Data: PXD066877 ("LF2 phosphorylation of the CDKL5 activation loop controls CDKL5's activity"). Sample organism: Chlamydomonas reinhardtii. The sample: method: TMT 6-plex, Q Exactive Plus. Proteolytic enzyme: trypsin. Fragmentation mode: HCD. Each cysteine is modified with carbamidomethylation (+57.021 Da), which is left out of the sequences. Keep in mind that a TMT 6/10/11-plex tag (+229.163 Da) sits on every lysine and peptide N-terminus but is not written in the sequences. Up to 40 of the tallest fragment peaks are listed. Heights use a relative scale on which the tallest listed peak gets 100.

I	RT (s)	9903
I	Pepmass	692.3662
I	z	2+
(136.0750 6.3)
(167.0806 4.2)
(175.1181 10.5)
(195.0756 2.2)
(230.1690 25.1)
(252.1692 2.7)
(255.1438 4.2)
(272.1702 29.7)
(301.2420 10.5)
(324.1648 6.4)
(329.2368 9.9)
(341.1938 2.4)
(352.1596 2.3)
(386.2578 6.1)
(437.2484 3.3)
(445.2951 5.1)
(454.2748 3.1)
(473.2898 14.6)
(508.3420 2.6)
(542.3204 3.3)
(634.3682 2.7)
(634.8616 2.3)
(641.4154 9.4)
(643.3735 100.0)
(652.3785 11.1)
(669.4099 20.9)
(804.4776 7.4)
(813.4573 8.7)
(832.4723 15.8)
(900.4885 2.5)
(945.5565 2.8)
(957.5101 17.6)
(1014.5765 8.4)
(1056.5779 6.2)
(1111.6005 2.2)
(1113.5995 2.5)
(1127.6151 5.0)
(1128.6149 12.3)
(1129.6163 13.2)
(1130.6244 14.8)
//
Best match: VGSPVYLS[Phospho]PR - near certain
Modifications: phosphorylation on S8
Elemental formula: C57[13C]4H100N14[15N]O19P
Calculated monoisotopic mass: 1382.7162 Da
Intensity explained: 76%
Bonds covered: 8 of 9
Protein: Uncharacterized protein (CHLRE_07g325751v5, A0A2K3DJH0)
Position in protein: 285-294
Taxon: Chlamydomonas reinhardtii
Peak assignments: 136.0750 imm(Y) | 175.1181 y1 | 230.1690 tag ion | 255.1438 y2-NH3 | 272.1702 y2 | 301.2420 a1 | 329.2368 b1 | 341.1938 y3-H3PO4 | 386.2578 b2 | 445.2951 a3 | 454.2748 y4-H3PO4 | 473.2898 b3 | 641.4154 a5 | 643.3735 precursor-H3PO4++ | 669.4099 b5 | 804.4776 a6 | 813.4573 y7-H3PO4 | 832.4723 b6 | 900.4885 y8-H3PO4 | 945.5565 b7 | 957.5101 y9-H3PO4 | 1014.5765 b8-H3PO4